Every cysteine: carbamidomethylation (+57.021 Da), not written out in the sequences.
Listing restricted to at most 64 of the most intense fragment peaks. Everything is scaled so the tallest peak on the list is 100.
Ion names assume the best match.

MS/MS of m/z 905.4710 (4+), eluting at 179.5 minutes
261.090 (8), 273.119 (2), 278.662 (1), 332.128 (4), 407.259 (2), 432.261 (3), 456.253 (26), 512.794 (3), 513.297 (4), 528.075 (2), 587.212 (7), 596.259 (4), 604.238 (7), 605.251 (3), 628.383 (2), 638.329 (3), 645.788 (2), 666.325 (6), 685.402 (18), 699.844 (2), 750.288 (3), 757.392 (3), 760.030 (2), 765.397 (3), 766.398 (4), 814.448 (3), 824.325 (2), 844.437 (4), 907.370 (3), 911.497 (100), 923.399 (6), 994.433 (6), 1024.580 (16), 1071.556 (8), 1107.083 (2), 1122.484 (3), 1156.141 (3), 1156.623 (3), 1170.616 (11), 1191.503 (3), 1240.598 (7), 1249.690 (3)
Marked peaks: y3 at 432.261; y5 at 628.383; y6 at 685.402; y7 at 814.448; y8 at 911.497; y8^2 at 456.253; y9 at 1024.580; y9^2 at 512.794; y22^2 at 1156.141; b6 at 604.238; b8 at 824.325; b9 at 923.399; b10 at 994.433; b11 at 1122.484; b6-17 at 587.212; b12-18 at 1191.503; int(PEGPVW) at 666.325; y9^2 M+1 at 513.297
Possible sequences:
  CVASN[+0.9840]AYGVAQSVVNLSVHGPPTVSVLPEGPVWVK (prob. 90%)
Precursor error: -0.1 ppm | Matched intensity: 71% | Cleavages seen: 12 of 34 | Protein: Basement membrane-specific heparan sulfate proteoglycan core protein (HSPG2, P98160) | Position in protein: 3091-3125 | Neutral mass: 3617.855 Da | Stretches of unproven order: C1-A6, Y7-G8, S12-V13, V14-V26, P31-V32, W33-K35

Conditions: Taxon: Homo sapiens. Experimental condition: strain: OVCAR433; material: exosomes from cell culture; health: epithelial ovarian cancer; method: Q Exactive LC-MS/MS. The proteins were cleaved with trypsin. Fragmentation: HCD.